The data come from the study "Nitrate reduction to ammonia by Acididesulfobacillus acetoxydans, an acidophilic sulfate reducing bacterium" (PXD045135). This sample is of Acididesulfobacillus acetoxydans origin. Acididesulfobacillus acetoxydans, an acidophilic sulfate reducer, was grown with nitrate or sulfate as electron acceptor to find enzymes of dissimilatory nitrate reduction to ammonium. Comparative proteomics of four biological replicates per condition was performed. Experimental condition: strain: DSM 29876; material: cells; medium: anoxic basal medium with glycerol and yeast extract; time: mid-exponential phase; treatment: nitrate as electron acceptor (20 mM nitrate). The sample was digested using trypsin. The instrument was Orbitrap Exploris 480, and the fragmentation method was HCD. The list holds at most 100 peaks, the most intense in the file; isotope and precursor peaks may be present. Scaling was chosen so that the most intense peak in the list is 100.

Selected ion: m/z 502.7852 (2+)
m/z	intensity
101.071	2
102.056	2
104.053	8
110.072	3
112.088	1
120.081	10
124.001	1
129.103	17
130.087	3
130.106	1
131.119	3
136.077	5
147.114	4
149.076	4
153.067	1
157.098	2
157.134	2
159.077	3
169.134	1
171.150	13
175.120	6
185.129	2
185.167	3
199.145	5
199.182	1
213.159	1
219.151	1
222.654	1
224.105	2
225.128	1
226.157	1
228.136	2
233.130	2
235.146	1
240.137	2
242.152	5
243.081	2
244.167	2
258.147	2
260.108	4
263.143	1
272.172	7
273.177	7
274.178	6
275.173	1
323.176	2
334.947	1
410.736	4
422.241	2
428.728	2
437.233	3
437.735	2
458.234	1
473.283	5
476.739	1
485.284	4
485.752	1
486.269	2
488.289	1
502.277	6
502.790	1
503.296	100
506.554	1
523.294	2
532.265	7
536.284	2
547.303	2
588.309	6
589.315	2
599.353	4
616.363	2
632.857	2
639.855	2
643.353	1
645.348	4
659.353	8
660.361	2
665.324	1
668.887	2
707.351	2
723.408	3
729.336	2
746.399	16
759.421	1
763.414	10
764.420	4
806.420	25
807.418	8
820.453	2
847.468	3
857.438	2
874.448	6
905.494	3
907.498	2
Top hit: VVFADVQAR 99%
Modified residues: none; Elemental formula: C45H73N13O13; Monoisotopic mass: 1003.5451 Da; Bonds covered: 7 of 8; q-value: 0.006; Species: Acididesulfobacillus acetoxydans; Observed mass: 1003.556 Da; Order not fixed by the main ion series: V6-Q7
Peak labels:
* 101.071 = imm Q
* 112.088 = imm R-NH3
* 120.081 = imm F
* 171.150 = a2
* 175.120 = y1
* 199.145 = b2
* 473.283 = y4
* 588.309 = y5
* 589.315 = y5 isotope
* 659.353 = y6
* 660.361 = y6 isotope
* 759.421 = b7
* 806.420 = y7
* 807.418 = y7 isotope
* 905.494 = y8